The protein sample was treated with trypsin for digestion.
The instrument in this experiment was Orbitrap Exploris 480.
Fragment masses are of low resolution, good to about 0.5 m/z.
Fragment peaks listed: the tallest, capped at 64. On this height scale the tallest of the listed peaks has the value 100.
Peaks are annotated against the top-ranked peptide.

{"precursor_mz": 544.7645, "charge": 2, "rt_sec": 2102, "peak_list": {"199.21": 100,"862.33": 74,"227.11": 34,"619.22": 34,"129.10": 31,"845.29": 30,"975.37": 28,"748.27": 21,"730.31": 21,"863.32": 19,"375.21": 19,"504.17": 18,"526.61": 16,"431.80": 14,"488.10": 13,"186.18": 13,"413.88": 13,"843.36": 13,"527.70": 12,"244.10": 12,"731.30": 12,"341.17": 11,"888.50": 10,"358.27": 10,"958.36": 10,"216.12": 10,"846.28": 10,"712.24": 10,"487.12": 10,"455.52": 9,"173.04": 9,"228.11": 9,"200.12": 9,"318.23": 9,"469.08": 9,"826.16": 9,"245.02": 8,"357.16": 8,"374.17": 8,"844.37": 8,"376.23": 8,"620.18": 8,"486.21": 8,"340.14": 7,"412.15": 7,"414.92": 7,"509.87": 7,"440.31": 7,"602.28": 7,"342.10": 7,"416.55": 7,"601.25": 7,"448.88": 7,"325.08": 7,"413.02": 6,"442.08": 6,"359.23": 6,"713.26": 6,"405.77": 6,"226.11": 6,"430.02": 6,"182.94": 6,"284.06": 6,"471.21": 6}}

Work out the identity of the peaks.
173.04 y2-NH3 | 199.21 a2 | 227.11 b2 | 318.23 y3 | 341.17 b3 | 357.16 y4-H2O | 375.21 y4 | 431.80 y8²⁺ | 486.21 y5-H2O | 488.10 y9²⁺ | 504.17 y5 | 601.25 y6-H2O | 602.28 y6-NH3 | 619.22 y6 | 620.18 y6 M+1 | 748.27 y7 | 845.29 y8-NH3 | 846.28 y8-NH3 M+1 | 862.33 y8 | 863.32 y8 M+1 | 958.36 y9-NH3 | 975.37 y9

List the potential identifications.
ILNEDEGKGN
Match confidence: confident

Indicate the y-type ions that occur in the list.
y3, y4, y5, y6, y7, y8 and y9.